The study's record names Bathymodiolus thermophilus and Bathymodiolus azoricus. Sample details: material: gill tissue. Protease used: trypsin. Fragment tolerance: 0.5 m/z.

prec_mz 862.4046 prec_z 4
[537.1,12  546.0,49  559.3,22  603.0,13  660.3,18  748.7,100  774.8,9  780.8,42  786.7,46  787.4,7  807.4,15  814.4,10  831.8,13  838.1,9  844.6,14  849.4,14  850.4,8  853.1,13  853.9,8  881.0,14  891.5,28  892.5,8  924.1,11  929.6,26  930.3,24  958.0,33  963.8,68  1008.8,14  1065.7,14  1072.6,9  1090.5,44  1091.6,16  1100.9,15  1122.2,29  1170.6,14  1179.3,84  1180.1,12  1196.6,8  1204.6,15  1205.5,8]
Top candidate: YYIHSDSEALEHNANLGTNLNPGEFTPWEK
Match confidence: high
Competing matches: -
Elemental formula: C154H220N40O51
Precursor mass error: +1.2 ppm
Share of listed intensity explained: 69%
Bond coverage: 9 of 29
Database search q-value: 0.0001
Neutral mass: 3445.589 Da
Interpreted peaks:
[537.1,12 [unassigned]  546.0,49 [y9++]  559.3,22 [y4]  603.0,13 [y10++]  660.3,18 [y5]  748.7,100 [b20+++]  774.8,9 [unassigned]  780.8,42 [unassigned]  786.7,46 [b21+++]  787.4,7 [unassigned]  807.4,15 [y6]  814.4,10 [unassigned]  831.8,13 [unassigned]  838.1,9 [unassigned]  844.6,14 [unassigned]  849.4,14 [unassigned]  850.4,8 [unassigned]  853.1,13 [unassigned]  853.9,8 [unassigned]  881.0,14 [b24+++]  891.5,28 [unassigned]  892.5,8 [unassigned]  924.1,11 [unassigned]  929.6,26 [b16++]  930.3,24 [unassigned]  958.0,33 [b17++]  963.8,68 [b26+++]  1008.8,14 [b18++]  1065.7,14 [b19++]  1072.6,9 [y9-H2O]  1090.5,44 [y9]  1091.6,16 [y9 13C]  1100.9,15 [unassigned]  1122.2,29 [b20++]  1170.6,14 [unassigned]  1179.3,84 [b21++]  1180.1,12 [unassigned]  1196.6,8 [unassigned]  1204.6,15 [y10]  1205.5,8 [y10 13C]]